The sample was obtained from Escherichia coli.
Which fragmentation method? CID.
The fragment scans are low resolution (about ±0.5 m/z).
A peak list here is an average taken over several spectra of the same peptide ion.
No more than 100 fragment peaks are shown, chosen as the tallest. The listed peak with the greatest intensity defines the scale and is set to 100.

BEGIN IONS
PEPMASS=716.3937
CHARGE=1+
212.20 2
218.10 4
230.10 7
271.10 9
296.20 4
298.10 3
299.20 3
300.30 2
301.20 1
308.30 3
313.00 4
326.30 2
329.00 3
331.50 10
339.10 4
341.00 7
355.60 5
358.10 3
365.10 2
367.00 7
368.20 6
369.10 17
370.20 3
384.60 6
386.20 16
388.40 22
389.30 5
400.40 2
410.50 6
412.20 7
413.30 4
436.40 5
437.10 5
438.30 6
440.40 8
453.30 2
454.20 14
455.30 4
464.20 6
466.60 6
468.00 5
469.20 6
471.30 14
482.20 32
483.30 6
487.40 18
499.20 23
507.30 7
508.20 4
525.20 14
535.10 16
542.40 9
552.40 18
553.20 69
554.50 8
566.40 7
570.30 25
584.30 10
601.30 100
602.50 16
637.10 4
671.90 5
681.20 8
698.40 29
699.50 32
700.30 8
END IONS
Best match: DNVGLAK (0.99)
Explained intensity: 58%; Bonds covered: 6 of 6; Species: Escherichia coli; Residues the ladder does not order: none
Peak annotations: 601.30 y6, 553.20 b6-17, 699.50 p-17, 482.20 b5-17, 698.40 p-18, 570.30 b6, 499.20 b5, 388.40 y4, 552.40 b6-18, 487.40 y5, 386.20 b4, 471.30 a5, 542.40 a6, 483.30 b5-17 13C, 389.30 y4 13C